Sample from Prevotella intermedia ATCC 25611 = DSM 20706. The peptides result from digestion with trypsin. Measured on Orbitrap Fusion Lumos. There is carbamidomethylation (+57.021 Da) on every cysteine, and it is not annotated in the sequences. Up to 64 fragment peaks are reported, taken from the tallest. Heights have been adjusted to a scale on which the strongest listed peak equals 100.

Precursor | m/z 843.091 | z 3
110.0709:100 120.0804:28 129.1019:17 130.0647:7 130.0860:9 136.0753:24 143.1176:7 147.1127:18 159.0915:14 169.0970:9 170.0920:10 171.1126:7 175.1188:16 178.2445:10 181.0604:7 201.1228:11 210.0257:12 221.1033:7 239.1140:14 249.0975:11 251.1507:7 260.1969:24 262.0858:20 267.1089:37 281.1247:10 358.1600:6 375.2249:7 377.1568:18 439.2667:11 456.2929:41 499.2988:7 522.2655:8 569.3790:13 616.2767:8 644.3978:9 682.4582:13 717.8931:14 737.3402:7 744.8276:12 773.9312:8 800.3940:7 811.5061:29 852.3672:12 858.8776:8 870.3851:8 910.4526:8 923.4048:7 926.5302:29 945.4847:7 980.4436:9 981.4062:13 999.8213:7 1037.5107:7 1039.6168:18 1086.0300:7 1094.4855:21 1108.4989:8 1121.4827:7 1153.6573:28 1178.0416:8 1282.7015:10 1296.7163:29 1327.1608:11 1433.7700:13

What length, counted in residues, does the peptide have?
Number of residues: 21.

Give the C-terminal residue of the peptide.
R (arginine).

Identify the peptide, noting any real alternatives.
HEQGWVDELHE[Methyl]NLDELIPAIR
Reliability: very likely

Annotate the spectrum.
- immonium H, 110.0709
- immonium W, 159.0915
- int. PA, 169.0970
- y1, 175.1188
- a2, 239.1140
- b2-H2O, 249.0975
- int. LH, 251.1507
- b2, 267.1089
- int. HE[Methyl], 281.1247
- int. DEL, 358.1600
- b3-H2O, 377.1568
- y4-NH3, 439.2667
- y4, 456.2929
- y5, 569.3790
- b10^2, 616.2767
- y6, 682.4582
- b6, 737.3402
- b12^2, 744.8276
- y13^2, 773.9312
- y7, 811.5061
- b7, 852.3672
- b14^2, 858.8776
- b15^2, 923.4048
- y8, 926.5302
- b8, 981.4062
- y9, 1039.6168
- b9, 1094.4855
- y10, 1153.6573
- y11, 1296.7163
- y12, 1433.7700

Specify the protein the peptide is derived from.
Urocanate hydratase (hutU, A0A2A6EE48), residues 280 to 300.

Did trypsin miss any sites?
No.

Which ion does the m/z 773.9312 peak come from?
At m/z 773.9312: y13^2, corresponding to the last 13 residues (LHENLDELIPAIR), charge 2+.